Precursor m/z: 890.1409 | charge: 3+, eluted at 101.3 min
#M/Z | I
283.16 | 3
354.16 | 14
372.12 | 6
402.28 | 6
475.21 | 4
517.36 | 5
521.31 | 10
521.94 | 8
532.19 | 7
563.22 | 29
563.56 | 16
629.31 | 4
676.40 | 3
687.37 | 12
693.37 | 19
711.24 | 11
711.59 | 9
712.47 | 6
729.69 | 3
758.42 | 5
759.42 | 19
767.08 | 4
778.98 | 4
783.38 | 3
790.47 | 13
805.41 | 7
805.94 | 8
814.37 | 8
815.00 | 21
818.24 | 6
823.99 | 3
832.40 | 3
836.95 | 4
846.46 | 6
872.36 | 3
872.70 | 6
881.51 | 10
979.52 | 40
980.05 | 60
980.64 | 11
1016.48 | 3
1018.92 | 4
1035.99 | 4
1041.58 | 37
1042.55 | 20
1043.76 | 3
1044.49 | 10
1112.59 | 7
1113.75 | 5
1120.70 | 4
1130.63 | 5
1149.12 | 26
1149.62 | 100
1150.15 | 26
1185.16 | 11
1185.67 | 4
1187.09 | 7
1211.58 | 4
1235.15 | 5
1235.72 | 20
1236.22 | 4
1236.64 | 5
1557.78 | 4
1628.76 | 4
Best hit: AQTAPLEPPPRVEAVAPWAAVDGLGR (high, 90%)
Modified residues: none
Elemental formula: C120H190N34O35
Mass error: -4.6 ppm
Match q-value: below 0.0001
Protein: pyridoxal 5'-phosphate synthase (glutamine hydrolyzing) (AB1Y20_006409, A0AB34J3V0)
Taxon: Prymnesium parvum
Neutral mass: 2667.401 Da
Ion assignments:
mz,ion
979.52,y19^2+
1041.58,y10
1149.12,y22^2+
1042.55,y10 M+1
693.37,b7-H2O
354.16,b4-H2O
790.47,b8-H2O or y23^3+
687.37,y7
711.24,b7
1044.49,y20^2+
521.31,y10^2+
814.37,b16^2+
1112.59,y11
805.41,b16-H2O^2+
402.28,y4
372.12,b4
1235.15,y24^2+
1113.75,y11 M+1
517.36,y5
1130.63,a11
758.42,y8
778.98,b15^2+
629.31,b12^2+
1211.58,y12
823.99,y24^3+
283.16,b3-H2O
729.69,b14^2+

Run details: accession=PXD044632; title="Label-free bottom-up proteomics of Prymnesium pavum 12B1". Taxon: Prymnesium parvum. Conditions of this sample: strain: 12B1; material: lyophilized cell pellet; extract: tryptic peptides (urea/SDS lysate). The protease used was trypsin. Note that the data were acquired on Orbitrap Fusion with CID fragmentation. Fragment masses are of low resolution, good to about 0.5 m/z.